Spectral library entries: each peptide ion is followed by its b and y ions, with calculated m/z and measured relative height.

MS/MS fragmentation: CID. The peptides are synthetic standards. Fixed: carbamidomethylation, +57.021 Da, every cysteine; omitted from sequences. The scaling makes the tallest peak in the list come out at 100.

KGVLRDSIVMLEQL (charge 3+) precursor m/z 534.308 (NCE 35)
186.124	1	b2
260.160	4	y2
285.192	1	b3
335.206	1	b6(2+)
378.722	1	b7(2+)
389.203	3	y3
398.276	1	b4
435.264	3	b8(2+)
484.798	8	b9(2+)
502.287	4	y4
550.318	13	b10(2+)
554.377	1	b5
602.324	1	y10(2+)
606.860	34	b11(2+)
633.328	1	y5
669.404	1	b6
671.382	44	b12(2+)
708.400	1	y12(2+)
732.396	1	y6
735.411	100	b13(2+)
736.911	8	y13(2+)
756.436	1	b7
845.480	1	y7
869.520	1	b8
932.512	1	y8
968.589	1	b9
1099.629	1	b10

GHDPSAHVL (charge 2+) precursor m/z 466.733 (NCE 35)
132.102	1	y1
195.088	23	b2
220.137	1	y4(2+)
231.170	6	y2
283.122	1	b6(2+)
310.115	29	b3
351.651	57	b7(2+)
368.229	3	y3
369.693	1	y7(2+)
401.186	100	b8(2+)
407.167	1	b4
438.222	2	y8(2+)
439.266	2	y4
494.199	1	b5
526.298	1	y5
565.237	3	b6
623.351	47	y6
702.295	16	b7
738.378	29	y7
801.364	1	b8

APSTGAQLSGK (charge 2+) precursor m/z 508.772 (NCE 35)
147.113	1	y1
169.097	8	b2
204.134	4	y2
256.129	6	b3
266.658	1	y5(2+)
291.166	10	y3
302.177	1	y6(2+)
357.177	6	b4
381.211	2	y8(2+)
404.250	7	y4
414.198	3	b5
424.727	7	y9(2+)
473.254	100	y10(2+)
485.235	3	b6
532.309	6	y5
603.346	12	y6
613.294	3	b7
660.367	42	y7
726.378	5	b8
761.415	21	y8
813.410	6	b9
848.447	53	y9
870.432	1	b10
945.500	2	y10

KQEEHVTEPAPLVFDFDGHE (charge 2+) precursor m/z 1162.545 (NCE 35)
342.141	6	y3
386.203	1	b3
457.168	8	y4
515.246	3	b4
575.280	1	b10(2+)
588.272	2	y10(2+)
604.236	27	y5
652.305	13	b5
672.317	3	y12(2+)
680.349	2	b12(2+)
719.263	23	y6
729.883	3	b13(2+)
751.373	32	b6
787.362	4	y14(2+)
803.417	5	b14(2+)
852.421	18	b7
866.332	38	y7
905.426	4	y16(2+)
934.465	10	b16(2+)
965.400	21	y8
969.947	6	y17(2+)
981.464	100	b8
991.978	10	b17(2+)
1020.489	21	b18(2+)
1034.468	9	y18(2+)
1078.484	8	y9
1078.516	8	b9
1089.019	66	b19(2+)
1098.498	47	y19(2+)
1149.553	26	b10

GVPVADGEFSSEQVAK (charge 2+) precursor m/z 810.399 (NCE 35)
254.150	1	b3
317.218	1	y3
353.218	1	b4
424.255	1	b5
445.277	1	y4
512.751	1	y9(2+)
539.282	1	b6
541.262	1	y10(2+)
574.320	1	y5
596.304	1	b7
598.775	1	y11(2+)
634.294	1	y12(2+)
661.352	3	y6
683.828	1	y13(2+)
725.346	3	b8
732.354	100	y14(2+)
748.384	7	y7
781.888	1	y15(2+)
872.415	4	b9
895.452	7	y8
959.447	2	b10
1024.495	1	y9
1046.479	1	b11
1081.516	7	y10
1175.521	1	b12
1196.543	6	y11
1267.580	6	y12
1303.580	2	b13
1366.649	1	y13
1402.649	3	b14
1463.701	1	y14
1473.686	2	b15

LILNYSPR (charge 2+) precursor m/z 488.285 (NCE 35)
175.119	2	y1
227.175	36	b2
272.172	8	y2
318.659	1	y5(2+)
340.259	10	b3
359.204	27	y3
375.201	26	y6(2+)
431.743	2	y7(2+)
454.302	7	b4
522.267	21	y4
617.366	9	b5
636.310	36	y5
704.398	3	b6
749.394	100	y6
801.451	1	b7
862.478	2	y7

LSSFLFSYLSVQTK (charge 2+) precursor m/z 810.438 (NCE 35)
248.160	6	y2
288.155	2	b3
376.219	19	y3
435.224	8	b4
463.253	2	y8(2+)
475.287	31	y4
548.308	21	b5
562.320	100	y5
593.329	5	y10(2+)
675.404	50	y6
695.376	36	b6
710.380	12	y12(2+)
753.896	4	y13(2+)
838.467	35	y7
925.499	77	y8
945.472	21	b8
1058.556	25	b9
1072.567	88	y9
1145.588	12	b10
1185.651	28	y10
1244.656	10	b11
1332.720	4	y11
1372.715	11	b12
1419.752	5	y12
1473.762	9	b13
1506.784	1	y13

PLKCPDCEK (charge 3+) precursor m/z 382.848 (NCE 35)
147.113	13	y1
170.123	1	b3(2+)
211.144	6	b2
250.138	7	b4(2+)
276.110	4	y4(2+)
276.155	4	y2
298.665	5	b5(2+)
324.637	14	y5(2+)
339.239	17	b3
356.178	55	b6(2+)
404.652	13	y6(2+)
436.186	32	y3
436.194	32	b7(2+)
468.699	71	y7(2+)
499.270	8	b4
500.715	35	b8(2+)
525.241	100	y8(2+)
551.213	6	y4
596.323	1	b5
648.266	17	y5
711.349	1	b6
808.296	11	y6

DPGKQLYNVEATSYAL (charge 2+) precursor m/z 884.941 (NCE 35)
270.108	1	b3
366.202	3	y3
398.203	4	b4
453.234	6	y4
508.264	2	b9(2+)
526.262	3	b5
554.282	7	y5
572.785	2	b10(2+)
608.304	7	b11(2+)
625.319	10	y6
639.346	19	b6
658.828	4	b12(2+)
702.344	10	b13(2+)
750.391	1	y13(2+)
754.362	27	y7
778.901	5	y14(2+)
783.875	37	b14(2+)
802.409	51	b7
819.394	100	b15(2+)
827.428	18	y15(2+)
853.430	26	y8
916.452	12	b8
967.473	10	y9
1015.521	44	b9
1130.536	12	y10
1144.563	25	b10
1215.600	22	b11
1243.620	2	y11
1316.648	22	b12
1371.679	2	y12
1403.680	8	b13
1499.774	1	y13
1556.796	1	y14
1566.743	1	b14
1637.781	1	b15

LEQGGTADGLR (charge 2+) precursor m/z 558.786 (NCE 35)
175.119	5	y1
243.134	31	b2
266.148	1	y5(2+)
288.203	2	y2
316.672	1	y6(2+)
345.182	26	y7(2+)
345.224	26	y3
371.193	22	b3
437.723	100	y9(2+)
460.251	22	y4
485.235	5	b5
502.244	6	y10(2+)
531.289	28	y5
586.283	4	b6
632.336	14	y6
657.320	3	b7
689.358	25	y7
746.379	89	y8
772.347	10	b8
829.369	1	b9
874.438	74	y9
942.453	4	b10
1003.480	2	y10

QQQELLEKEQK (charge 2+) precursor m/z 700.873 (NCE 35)
257.124	39	b2
275.171	30	y2
331.179	14	y5(2+)
385.183	12	b3
404.214	26	y3
444.263	3	y7(2+)
499.269	32	b8(2+)
508.785	22	y8(2+)
514.226	31	b4
532.309	96	y4
627.820	99	b10(2+)
661.352	100	y5
740.394	16	b6
774.436	83	y6
869.436	35	b7
887.520	68	y7
997.531	14	b8
1016.562	46	y8
1126.574	56	b9
1144.621	25	y9
1254.632	29	b10